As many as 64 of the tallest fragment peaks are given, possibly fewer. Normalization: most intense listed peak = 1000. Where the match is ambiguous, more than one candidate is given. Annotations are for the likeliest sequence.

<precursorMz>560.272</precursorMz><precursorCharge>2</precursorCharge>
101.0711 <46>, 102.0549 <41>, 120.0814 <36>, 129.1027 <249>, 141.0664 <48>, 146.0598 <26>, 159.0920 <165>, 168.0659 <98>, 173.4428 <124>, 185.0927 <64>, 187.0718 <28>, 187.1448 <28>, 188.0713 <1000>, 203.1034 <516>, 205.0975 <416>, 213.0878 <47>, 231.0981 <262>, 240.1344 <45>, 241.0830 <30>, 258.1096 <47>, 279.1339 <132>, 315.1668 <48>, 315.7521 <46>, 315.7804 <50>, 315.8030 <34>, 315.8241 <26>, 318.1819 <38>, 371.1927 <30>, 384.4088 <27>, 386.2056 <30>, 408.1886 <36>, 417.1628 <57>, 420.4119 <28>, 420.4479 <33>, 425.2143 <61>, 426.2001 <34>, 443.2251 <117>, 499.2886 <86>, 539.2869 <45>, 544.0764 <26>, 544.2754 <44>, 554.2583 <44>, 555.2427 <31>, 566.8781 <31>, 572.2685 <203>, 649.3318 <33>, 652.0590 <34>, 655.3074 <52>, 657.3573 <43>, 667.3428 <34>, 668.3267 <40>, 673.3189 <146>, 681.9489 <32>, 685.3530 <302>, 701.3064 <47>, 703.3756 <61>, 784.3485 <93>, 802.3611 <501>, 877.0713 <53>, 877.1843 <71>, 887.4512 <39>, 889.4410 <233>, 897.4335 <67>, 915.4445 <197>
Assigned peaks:
- 101.0711: imm Q
- 102.0549: imm E
- 159.0920: imm W
- 187.0718: internal EG
- 203.1034: a2
- 205.0975: y1
- 213.0878: b2-H2O
- 231.0981: b2
- 258.1096: internal QE
- 315.1668: internal GEK
- 318.1819: y2
- 371.1927: internal QEL
- 386.2056: internal EKQ
- 417.1628: b4
- 443.2251: internal GEKQ
- 499.2886: internal KQEL
- 655.3074: b6-H2O
- 673.3189: b6
- 703.3756: y5
- 784.3485: b7-H2O
- 802.3611: b7
- 887.4512: a8
- 889.4410: y7
- 897.4335: b8-H2O
- 915.4445: b8
Top candidate: TEGEKQELW 99%
Calculated monoisotopic mass: 1118.5244 Da
Share of listed intensity explained: 50%
Species: Homo sapiens
Precursor neutral mass: 1118.529 Da

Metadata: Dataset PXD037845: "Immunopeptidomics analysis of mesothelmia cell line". The specimen is from Homo sapiens. Take into account that no protease digestion was applied to these peptides. Mass spectrometer used: Orbitrap Fusion.